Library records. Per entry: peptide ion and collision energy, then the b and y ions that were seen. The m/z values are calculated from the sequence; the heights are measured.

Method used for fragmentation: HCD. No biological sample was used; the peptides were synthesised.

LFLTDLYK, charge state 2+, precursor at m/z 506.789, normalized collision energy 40
899.487 <11.2> <y7>;
752.419 <31.0> <y6>;
639.335 <22.6> <y5>;
538.287 <14.2> <y4>;
423.260 <15.3> <y3>;
310.176 <35.8> <y2>;
261.160 <100.0> <b2>;
147.113 <71.1> <y1>

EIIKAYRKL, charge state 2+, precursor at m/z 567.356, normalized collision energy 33
891.577 <58.0> <y7>;
778.493 <100.0> <y6>;
650.398 <93.5> <y5>;
579.361 <28.2> <y4>;
501.808 <13.3> <b8++>;
446.292 <26.2> <y7++>;
389.750 <30.3> <y6++>;
260.197 <5.9> <y2>;
243.134 <52.1> <b2>

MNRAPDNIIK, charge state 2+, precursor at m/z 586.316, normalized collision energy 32
1025.520 <40.0> <b9>;
912.436 <93.8> <b8>;
799.352 <100.0> <b7>;
770.441 <3.4> <y7>;
699.404 <5.5> <y6>;
685.309 <39.4> <b6>;
513.263 <4.2> <b9++>;
487.324 <11.5> <y4>;
473.229 <8.4> <b4>;
456.721 <19.5> <b8++>;
402.192 <5.8> <b3>;
400.179 <21.4> <b7++>;
260.197 <44.3> <y2>;
147.113 <54.2> <y1>

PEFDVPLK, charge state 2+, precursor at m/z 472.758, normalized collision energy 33
847.456 <8.3> <y7>;
718.413 <20.5> <y6>;
588.266 <16.9> <b5>;
571.345 <10.0> <y5>;
489.198 <24.6> <b4>;
456.318 <20.8> <y4>;
374.171 <5.9> <b3>;
357.250 <100.0> <y3>;
260.197 <21.2> <y2>;
227.103 <60.9> <b2>;
147.113 <61.5> <y1>

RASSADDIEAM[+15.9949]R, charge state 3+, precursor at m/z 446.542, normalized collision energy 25
1016.464 <0.1> <b10>;
945.427 <1.0> <b9>;
865.372 <1.1> <y7>;
816.385 <10.7> <b8>;
750.345 <3.7> <y6>;
703.301 <100.0> <b7>;
635.318 <7.8> <y5>;
588.274 <18.1> <b6>;
522.234 <84.3> <y4>;
508.736 <0.2> <b10++>;
473.247 <18.3> <b5>;
433.190 <0.2> <y7++>;
408.696 <1.9> <b8++>;
402.210 <6.9> <b4>;
393.191 <32.9> <y3>;
375.676 <0.5> <y6++>;
352.154 <5.2> <b7++>;
322.154 <4.7> <y2>;
318.163 <5.9> <y5++>;
315.178 <1.7> <b3>;
294.640 <2.5> <b6++>;
261.621 <1.2> <y4++>;
237.127 <0.8> <b5++>;
228.146 <0.9> <b2>;
197.099 <1.1> <y3++>;
175.119 <3.8> <y1>;
161.581 <0.1> <y2++>;
158.092 <0.2> <b3++>